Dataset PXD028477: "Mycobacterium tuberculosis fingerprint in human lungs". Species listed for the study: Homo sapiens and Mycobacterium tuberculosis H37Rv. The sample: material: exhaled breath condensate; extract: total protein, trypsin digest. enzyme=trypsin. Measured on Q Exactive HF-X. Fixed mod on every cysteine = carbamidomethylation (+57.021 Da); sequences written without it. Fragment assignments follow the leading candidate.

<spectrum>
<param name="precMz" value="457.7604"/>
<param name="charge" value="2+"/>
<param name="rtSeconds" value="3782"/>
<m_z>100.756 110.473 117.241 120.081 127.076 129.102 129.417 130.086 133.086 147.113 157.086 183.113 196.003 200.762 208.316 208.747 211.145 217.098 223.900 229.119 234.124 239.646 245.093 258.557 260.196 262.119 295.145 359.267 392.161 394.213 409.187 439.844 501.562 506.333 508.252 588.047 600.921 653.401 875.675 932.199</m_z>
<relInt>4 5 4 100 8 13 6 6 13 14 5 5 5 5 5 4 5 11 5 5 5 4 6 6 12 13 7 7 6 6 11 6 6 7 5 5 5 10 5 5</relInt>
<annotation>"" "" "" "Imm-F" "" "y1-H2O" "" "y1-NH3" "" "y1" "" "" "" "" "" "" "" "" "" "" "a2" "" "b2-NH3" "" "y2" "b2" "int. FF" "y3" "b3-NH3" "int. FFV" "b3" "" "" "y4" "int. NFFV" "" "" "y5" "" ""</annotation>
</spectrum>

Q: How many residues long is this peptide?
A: The peptide is 7 residues long.

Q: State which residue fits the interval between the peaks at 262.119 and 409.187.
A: A residue mass of 147.068, that of phenylalanine (F), matches the observed gap of 147.068.

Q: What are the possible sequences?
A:
1) FNFFVLK (prob. 98%)